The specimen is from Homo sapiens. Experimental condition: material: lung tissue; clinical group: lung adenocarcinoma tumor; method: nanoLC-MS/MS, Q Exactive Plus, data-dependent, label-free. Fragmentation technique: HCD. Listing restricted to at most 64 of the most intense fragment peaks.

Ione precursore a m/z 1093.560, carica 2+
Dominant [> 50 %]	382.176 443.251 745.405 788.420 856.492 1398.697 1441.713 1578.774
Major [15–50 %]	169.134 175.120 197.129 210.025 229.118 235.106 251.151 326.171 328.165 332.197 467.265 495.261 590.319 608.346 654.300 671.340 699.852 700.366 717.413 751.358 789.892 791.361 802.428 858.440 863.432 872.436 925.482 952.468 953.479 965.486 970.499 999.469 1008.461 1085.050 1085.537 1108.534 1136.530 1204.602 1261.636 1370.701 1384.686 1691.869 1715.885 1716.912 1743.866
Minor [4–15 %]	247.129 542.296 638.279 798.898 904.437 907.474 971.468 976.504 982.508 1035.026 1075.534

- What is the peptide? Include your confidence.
  * YAFLLHGYQPAHPTFPVEV | confident, 99%

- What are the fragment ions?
  247.129 is y2, 443.251 is y4, 590.319 is y5, 788.420 is y7, 925.482 is y8, 1384.686 is y12, 1441.713 is y13, 1578.774 is y14, 789.892 is y14^2+, 1691.869 is y15, 976.504 is y17^2+, 235.106 is b2, 382.176 is b3, 495.261 is b4, 608.346 is b5, 745.405 is b6, 802.428 is b7, 965.486 is b8, 1261.636 is b11, 1398.697 is b12, 699.852 is b12^2+, 798.898 is b14^2+, 1743.866 is b15, 872.436 is b15^2+, 970.499 is b17^2+, 1035.026 is b18^2+, 229.118 is y2-H2O, 907.474 is y8-H2O, 1204.602 is y11-NH3, 1075.534 is b9-H2O, 863.432 is b15-H2O^2+, 467.265 is a4, 717.413 is a6, 1370.701 is a12, 1085.050 is parent-NH3^2+, 169.134 is internal PV-CO, 197.129 is internal PV, 251.151 is internal LH, 326.171 is internal PVE, 332.197 is internal AFL, 542.296 is internal PTFPV, 671.340 is internal PTFPVE

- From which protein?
  Laminin subunit alpha-5 (LAMA5, O15230), residues 1299 to 1317.

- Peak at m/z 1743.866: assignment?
  Peak at m/z 1743.866, assigned b15: the first 15 residues (YAFLLHGYQPAHPTF), charge 1+.